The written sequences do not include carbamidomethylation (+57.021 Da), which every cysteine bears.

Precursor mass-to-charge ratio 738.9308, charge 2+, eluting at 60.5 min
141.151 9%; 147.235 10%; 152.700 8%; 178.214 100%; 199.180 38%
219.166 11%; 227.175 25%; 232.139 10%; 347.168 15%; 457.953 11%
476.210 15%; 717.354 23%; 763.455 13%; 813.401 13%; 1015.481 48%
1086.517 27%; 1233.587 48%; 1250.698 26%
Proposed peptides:
1. ILSTGK[GG]YLNVVR	60%
2. other	40%
Precursor neutral mass: 1475.847 Da
Marked peaks: {"199.18": "a2", "227.18": "b2", "763.46": "y6", "1250.70": "y10"}

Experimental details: Species sampled: Homo sapiens. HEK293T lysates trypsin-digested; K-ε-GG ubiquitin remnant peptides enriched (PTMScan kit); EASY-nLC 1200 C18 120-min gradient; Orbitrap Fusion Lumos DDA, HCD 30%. Sample details: strain: HEK293T; material: cells; genotype: mysterin RZ finger mutant (H4509A) overexpression; extract: K-ε-GG ubiquitin remnant peptide enrichment. The digestion used trypsin. Data were collected with HCD fragmentation on Orbitrap Fusion Lumos.